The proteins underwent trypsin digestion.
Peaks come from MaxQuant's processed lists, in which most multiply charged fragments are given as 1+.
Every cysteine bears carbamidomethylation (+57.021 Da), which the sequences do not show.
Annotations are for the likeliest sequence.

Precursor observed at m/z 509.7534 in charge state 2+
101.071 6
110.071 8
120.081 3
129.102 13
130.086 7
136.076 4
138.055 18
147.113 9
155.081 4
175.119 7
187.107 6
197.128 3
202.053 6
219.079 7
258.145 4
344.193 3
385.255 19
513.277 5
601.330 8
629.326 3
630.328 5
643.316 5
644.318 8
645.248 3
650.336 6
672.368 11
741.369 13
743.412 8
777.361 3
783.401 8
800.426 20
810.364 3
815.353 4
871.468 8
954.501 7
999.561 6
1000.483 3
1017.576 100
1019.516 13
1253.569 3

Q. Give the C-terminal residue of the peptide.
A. R, that is, arginine.

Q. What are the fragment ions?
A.
ion	m/z
y1	175.119
y3	385.255
y5	601.330
y6	672.368
y7	800.426
b2	219.079
y7-NH3	783.401
b2-CH4SO	155.081
immonium Q	101.071

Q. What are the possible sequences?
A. AM[Oxidation]QATDPLR [very strong, 99%]